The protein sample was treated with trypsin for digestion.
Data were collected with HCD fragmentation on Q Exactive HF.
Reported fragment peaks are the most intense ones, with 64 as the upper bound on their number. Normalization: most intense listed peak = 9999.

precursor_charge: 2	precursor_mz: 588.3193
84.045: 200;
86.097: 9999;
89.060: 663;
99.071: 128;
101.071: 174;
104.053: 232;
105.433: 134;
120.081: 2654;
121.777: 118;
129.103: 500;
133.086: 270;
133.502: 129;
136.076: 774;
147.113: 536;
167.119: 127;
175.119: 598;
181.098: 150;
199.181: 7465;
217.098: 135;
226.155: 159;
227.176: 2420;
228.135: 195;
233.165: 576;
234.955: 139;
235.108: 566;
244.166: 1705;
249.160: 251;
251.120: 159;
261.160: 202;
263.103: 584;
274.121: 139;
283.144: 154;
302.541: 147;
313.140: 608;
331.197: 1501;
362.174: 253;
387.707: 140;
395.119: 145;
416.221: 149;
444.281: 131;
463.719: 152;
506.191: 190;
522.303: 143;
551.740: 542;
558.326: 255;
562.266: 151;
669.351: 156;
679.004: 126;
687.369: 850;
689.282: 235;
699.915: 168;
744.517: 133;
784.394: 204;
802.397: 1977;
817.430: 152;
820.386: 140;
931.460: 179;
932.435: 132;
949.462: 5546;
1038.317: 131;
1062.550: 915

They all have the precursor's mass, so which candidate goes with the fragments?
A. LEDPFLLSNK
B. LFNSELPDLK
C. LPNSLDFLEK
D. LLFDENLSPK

Choice D, LLFDENLSPK. Matching b and y ions: 3 for A, 3 for B, 2 for C and 10 for D.

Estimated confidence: secure
Fragment matches: 84.045 imm E-H2O, 86.097 imm L/I, 120.081 imm F, 129.103 y1-H2O, 147.113 y1, 199.181 a2, 226.155 y2-H2O, 227.176 b2, 228.135 internal NL, 233.165 internal LF-CO, 235.108 internal FD-CO, 244.166 y2, 261.160 internal LF, 263.103 internal FD, 331.197 y3, 444.281 y4, 506.191 internal FDEN, 558.326 y5, 669.351 y6-H2O, 687.369 y6, 802.397 y7, 931.460 y8-H2O, 932.435 y8-NH3, 949.462 y8, 1062.550 y9